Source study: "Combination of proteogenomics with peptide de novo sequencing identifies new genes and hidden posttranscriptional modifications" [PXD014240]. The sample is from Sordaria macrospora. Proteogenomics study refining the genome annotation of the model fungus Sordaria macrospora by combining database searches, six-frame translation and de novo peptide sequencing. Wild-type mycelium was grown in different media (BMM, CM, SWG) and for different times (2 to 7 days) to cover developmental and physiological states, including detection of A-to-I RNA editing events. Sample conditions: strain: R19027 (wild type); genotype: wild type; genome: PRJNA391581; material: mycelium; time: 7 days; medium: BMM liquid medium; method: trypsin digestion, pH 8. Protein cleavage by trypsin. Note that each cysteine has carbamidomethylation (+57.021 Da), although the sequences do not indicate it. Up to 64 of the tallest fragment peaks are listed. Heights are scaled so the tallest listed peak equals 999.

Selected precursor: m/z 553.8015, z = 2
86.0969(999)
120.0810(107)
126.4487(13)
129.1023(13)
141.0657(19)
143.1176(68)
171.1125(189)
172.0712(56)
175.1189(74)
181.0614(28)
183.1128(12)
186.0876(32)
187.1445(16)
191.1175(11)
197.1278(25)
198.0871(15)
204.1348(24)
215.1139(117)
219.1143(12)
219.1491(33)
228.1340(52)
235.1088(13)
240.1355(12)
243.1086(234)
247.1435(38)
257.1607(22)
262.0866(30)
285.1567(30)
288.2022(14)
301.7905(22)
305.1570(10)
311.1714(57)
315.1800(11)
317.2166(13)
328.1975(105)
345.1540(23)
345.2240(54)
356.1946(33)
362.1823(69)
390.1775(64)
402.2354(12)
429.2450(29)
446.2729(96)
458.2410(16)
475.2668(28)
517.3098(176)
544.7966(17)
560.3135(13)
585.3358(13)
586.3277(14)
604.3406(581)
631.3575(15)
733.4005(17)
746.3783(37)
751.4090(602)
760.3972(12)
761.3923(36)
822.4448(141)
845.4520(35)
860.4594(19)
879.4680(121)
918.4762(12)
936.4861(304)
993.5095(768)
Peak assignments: 175.12 y1 | 288.20 y2 | 345.22 y3 | 446.27 y4 | 517.31 y5 | 604.34 y6 | 751.41 y7 | 822.44 y8 | 879.47 y9 | 936.49 y10 | 993.51 y11 | 171.11 b2 | 228.13 b3 | 285.16 b4 | 356.19 b5 | 328.20 y3-NH3 | 429.25 y4-NH3 | 586.33 y6-H2O | 733.40 y7-H2O | 918.48 y10-H2O | 143.12 a2 | 257.16 a4 | 544.80 parent-H2O^2 | 172.07 int GGG | 186.09 int GGA | 191.12 int AF-CO | 219.11 int AF | 235.11 int FS | 243.11 int GGGA | 86.10 immonium L/I | 120.08 immonium F
Candidate: IGGGAFSATGLR (prob. 99%)
PTMs: none | Molecular formula: C48H79N15O15 | Calculated mass: 1105.5880 Da | Error: +0.4 ppm | Bond coverage: 11 of 11 | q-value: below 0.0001 | Neutral mass: 1105.588 Da | Order taken from the database: none